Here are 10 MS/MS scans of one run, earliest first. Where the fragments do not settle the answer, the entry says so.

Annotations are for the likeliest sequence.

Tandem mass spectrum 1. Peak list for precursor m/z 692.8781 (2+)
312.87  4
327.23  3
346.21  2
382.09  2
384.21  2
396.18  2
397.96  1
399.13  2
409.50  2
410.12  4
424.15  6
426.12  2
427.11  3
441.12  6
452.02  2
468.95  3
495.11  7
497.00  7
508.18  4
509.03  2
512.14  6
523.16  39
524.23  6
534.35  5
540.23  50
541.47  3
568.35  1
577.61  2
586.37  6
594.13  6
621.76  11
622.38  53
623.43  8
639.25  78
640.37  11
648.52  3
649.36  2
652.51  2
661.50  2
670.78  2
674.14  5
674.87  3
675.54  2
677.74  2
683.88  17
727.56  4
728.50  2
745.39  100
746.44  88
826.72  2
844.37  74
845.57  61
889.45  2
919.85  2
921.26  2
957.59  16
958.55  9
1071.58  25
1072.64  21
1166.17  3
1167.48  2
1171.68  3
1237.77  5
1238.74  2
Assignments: nothing assigned
First choice: not identified

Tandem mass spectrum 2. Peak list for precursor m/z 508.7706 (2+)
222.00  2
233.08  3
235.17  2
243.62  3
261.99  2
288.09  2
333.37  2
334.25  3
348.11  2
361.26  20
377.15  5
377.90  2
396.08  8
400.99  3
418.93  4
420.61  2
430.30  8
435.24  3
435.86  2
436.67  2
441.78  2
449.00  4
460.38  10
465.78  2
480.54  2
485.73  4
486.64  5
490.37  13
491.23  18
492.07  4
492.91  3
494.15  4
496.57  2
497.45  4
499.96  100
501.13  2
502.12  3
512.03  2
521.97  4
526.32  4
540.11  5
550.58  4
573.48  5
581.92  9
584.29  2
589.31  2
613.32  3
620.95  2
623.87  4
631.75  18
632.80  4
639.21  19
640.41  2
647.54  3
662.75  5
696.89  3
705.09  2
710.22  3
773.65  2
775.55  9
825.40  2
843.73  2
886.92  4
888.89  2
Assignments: nothing assigned
First choice: no confident match

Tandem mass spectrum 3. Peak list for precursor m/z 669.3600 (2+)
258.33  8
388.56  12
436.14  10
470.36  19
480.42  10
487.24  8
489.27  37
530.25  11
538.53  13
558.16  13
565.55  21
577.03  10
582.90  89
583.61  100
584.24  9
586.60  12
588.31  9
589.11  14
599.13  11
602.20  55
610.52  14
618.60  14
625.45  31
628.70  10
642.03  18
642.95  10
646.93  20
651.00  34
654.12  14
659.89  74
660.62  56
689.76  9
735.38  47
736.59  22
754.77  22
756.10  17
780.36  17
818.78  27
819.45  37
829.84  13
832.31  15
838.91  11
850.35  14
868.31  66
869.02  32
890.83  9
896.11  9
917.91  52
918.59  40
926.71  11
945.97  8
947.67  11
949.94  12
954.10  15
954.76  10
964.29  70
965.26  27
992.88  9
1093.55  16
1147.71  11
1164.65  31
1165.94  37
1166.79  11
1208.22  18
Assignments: nothing assigned
First choice: unidentified

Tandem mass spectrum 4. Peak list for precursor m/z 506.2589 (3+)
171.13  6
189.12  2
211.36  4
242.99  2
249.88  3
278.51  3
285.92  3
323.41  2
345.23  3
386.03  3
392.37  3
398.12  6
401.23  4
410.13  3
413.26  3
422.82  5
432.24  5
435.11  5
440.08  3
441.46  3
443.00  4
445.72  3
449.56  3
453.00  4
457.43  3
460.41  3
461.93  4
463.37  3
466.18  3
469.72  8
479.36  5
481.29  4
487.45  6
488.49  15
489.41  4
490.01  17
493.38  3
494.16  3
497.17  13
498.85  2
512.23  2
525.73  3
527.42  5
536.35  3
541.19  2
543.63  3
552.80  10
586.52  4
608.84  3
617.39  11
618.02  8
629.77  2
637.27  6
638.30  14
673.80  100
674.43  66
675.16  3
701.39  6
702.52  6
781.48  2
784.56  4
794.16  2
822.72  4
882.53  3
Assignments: nothing assigned
First choice: unknown

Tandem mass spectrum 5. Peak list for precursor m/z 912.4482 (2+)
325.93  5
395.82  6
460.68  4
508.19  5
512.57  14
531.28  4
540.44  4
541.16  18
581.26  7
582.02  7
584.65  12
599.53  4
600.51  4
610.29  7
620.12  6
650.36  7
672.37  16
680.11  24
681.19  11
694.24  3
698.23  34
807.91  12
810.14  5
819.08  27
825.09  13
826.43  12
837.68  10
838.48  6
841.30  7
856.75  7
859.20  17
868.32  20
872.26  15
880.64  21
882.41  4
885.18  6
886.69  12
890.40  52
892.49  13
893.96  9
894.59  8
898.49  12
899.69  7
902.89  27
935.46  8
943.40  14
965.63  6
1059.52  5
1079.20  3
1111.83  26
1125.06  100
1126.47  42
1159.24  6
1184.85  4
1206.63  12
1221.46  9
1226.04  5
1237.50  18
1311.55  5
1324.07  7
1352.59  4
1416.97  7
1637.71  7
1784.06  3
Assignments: nothing assigned
First choice: unassigned

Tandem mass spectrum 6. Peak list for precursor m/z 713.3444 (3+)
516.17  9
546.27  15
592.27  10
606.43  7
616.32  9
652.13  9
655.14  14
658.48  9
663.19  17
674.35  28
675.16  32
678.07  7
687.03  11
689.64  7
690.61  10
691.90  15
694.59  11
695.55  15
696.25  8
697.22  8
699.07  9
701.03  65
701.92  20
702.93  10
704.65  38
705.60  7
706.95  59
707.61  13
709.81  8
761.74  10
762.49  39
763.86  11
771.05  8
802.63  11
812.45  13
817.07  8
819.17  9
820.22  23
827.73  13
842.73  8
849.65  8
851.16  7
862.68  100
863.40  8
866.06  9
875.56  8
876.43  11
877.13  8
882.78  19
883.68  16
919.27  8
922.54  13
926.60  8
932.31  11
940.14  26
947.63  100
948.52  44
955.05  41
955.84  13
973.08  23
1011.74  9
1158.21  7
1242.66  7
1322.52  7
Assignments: nothing assigned
First choice: no reliable match

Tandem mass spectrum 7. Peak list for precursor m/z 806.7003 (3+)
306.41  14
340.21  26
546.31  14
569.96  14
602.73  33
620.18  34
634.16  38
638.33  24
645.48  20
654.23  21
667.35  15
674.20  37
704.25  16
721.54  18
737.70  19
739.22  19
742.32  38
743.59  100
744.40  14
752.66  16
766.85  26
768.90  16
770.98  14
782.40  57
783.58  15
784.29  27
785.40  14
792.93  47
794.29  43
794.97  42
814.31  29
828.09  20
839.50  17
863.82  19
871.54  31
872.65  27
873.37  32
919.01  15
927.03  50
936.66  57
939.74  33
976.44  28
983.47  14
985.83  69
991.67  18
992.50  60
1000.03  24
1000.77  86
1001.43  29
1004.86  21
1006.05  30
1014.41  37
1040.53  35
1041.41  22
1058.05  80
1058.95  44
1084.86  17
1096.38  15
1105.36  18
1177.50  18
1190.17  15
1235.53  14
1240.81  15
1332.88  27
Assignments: nothing assigned
First choice: not identified

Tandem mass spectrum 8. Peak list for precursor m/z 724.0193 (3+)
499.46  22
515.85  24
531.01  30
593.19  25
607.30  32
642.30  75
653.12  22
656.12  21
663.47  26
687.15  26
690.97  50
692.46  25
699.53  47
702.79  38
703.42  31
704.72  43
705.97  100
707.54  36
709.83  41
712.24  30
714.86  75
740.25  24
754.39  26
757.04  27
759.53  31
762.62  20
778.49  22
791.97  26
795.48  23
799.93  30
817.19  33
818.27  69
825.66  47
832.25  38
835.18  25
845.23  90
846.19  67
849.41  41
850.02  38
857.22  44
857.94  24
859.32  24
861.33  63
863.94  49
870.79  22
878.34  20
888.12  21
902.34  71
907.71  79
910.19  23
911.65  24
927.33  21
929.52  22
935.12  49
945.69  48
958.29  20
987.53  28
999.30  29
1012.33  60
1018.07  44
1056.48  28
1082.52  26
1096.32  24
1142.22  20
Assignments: nothing assigned
First choice: none found

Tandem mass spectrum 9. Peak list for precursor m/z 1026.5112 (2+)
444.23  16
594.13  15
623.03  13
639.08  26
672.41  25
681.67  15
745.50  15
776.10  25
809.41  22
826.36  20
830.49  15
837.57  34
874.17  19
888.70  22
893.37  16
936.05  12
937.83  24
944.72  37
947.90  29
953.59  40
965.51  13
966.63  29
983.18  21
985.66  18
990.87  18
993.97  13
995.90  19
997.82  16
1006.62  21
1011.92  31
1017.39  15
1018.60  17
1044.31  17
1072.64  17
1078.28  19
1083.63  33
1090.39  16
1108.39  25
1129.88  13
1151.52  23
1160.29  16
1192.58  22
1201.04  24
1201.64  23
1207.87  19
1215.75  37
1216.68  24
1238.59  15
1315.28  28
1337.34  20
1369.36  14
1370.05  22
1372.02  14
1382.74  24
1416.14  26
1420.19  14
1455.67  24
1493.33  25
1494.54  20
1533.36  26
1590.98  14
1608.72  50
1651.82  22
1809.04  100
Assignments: [(1809.04, "b16"), (1608.72, "b14"), (953.59, "b17²⁺"), (944.72, "b17-H2O²⁺"), (1215.75, "b11"), (837.57, "y7"), (1083.63, "b10-NH3"), (672.41, "y6-H2O"), (1216.68, "b11 M+1"), (1207.87, "y10"), (444.23, "y4"), (1590.98, "b14-H2O")]
First choice: DFVTVAPDRVDFMDISPK
Posterior probability: 0.60
Other possibilities: none of these, probability 0.40

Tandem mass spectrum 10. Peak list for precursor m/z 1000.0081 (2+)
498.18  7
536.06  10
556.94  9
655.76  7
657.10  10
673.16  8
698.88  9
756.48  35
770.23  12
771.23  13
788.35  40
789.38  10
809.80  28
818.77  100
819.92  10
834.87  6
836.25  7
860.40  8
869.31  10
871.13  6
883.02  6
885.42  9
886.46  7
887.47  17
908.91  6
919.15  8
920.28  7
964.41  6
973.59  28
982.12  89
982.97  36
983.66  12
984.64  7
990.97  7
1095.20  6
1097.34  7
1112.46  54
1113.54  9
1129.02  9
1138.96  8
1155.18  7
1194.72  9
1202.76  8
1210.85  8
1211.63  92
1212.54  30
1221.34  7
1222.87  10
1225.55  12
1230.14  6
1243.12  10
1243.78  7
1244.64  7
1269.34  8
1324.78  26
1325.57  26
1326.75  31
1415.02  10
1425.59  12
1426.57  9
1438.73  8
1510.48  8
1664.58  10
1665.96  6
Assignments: nothing assigned
First choice: unknown

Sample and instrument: Source species: Eubacterium maltosivorans. Eubacterium maltosivorans, a human intestinal acetogen, was grown on lactate plus acetate, on H2/CO2, or on glucose to find proteins involved in lactate use and in the Wood-Ljungdahl pathway. Cell proteomes from each growth condition (three biological replicates each) were compared. Sample conditions: material: cells; time: late exponential phase. Proteins were cut into peptides with trypsin. Recorded with CID fragmentation (instrument: LTQ Orbitrap). Fragments were measured at unit resolution, so match them within 0.5 m/z.